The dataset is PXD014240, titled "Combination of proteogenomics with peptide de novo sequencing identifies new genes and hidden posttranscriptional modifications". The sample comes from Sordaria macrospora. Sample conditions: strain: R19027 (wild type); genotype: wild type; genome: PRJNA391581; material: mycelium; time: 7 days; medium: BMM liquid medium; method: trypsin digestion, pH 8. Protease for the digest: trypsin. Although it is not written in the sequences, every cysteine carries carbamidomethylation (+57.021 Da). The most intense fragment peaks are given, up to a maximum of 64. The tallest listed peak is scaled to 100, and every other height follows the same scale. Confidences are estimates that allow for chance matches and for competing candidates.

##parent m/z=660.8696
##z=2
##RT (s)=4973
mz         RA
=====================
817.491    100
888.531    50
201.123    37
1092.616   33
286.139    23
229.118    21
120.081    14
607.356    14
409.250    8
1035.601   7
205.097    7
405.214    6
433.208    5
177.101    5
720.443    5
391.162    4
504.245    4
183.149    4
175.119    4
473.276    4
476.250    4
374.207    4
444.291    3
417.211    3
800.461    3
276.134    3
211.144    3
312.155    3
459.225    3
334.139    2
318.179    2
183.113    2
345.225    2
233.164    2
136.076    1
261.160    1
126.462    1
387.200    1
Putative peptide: DLGFAPIYVVAR (high, 99%)
Modified residues: none
Theoretical neutral mass: 1319.7238 Da
Mass error: +0.7 ppm
Bond coverage: 9 of 11
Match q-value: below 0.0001
Source protein: Pentafunctional AROM polypeptide (SMACR_02366, A0A8S8ZL03)
Residues whose order the peaks leave open: D1-L2, V10-A11
Peak labels: 120.081 [imm. F]; 136.076 [imm. Y]; 175.119 [y1]; 177.101 [int. GF-CO]; 183.149 [int. PI-CO]; 201.123 [a2]; 205.097 [int. GF]; 211.144 [int. PI]; 229.118 [b2]; 276.134 [int. GFA]; 286.139 [b3]; 318.179 [int. LGF]; 345.225 [y3]; 374.207 [int. PIY]; 405.214 [a4]; 409.250 [y7²⁺]; 433.208 [b4]; 444.291 [y4]; 473.276 [int. PIYV]; 476.250 [a5]; 504.245 [b5]; 607.356 [y5]; 720.443 [y6]; 800.461 [y7-NH3]; 817.491 [y7]; 888.531 [y8]; 1035.601 [y9]; 1092.616 [y10]